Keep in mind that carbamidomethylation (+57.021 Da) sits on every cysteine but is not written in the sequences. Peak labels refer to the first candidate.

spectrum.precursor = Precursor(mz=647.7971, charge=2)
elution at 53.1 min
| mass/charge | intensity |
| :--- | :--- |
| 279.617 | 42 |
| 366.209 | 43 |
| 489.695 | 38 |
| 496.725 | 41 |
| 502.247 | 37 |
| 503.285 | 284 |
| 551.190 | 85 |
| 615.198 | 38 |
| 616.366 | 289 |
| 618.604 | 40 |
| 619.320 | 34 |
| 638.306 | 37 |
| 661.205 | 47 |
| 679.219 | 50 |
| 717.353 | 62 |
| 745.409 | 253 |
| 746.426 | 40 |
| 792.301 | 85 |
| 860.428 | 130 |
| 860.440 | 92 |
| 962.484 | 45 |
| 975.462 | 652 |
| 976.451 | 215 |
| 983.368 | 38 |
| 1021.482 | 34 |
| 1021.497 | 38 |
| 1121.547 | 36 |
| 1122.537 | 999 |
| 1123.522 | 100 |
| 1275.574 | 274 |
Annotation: 503.285 is y5 | 616.366 is y6 | 661.205 is b6-H2O | 679.219 is b6 | 745.409 is y7 | 792.301 is b7 | 860.440 is y8 | 975.462 is y9 | 1122.537 is y10
Top hit: GDFN(deam)DEIDAGIK
How sure: 0.99
Modifications: deamidation on N4; Chemical formula: C55H83N13O23; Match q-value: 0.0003; Neutral mass: 1293.580 Da; Stretches of unproven order: G1-D2, D8-K12

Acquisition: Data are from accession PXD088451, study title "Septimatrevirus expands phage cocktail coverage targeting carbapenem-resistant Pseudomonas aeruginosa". The protein sample was treated with trypsin for digestion. The measurements were made on timsTOF HT.